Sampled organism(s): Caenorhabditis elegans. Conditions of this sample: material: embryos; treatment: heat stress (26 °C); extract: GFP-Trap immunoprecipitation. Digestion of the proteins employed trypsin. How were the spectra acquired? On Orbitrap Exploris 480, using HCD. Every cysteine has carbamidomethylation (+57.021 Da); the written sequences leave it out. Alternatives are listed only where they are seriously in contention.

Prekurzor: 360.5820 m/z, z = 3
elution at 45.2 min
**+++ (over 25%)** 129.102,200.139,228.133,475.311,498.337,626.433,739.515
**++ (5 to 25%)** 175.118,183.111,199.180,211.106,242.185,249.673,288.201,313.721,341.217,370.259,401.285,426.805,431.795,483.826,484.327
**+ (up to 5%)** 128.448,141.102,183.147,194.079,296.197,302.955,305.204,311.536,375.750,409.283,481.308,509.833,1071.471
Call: LNLLKPLIR
Assignment confidence: 0.99
Molecular formula: C51H94N14O11; Monoisotopic mass: 1078.7226 Da; Matched intensity: 73%; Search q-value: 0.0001; Source protein: PCI domain-containing protein 2 homolog (C27F2.10, Q95QU0); Organism: Caenorhabditis elegans
Peaks accounted for:
498.337  y4
228.133  b2
626.433  y5
200.139  a2
739.515  y6
475.311  y8-NH3++
484.327  y8++ iso1
483.826  y8++
249.673  y4++
175.118  y1
242.185  int LK
313.721  y5++
211.106  b2-NH3
341.217  b3
426.805  y7++
288.201  y2
401.285  y3
370.259  y6++
481.308  y4-NH3
305.204  y5-NH3++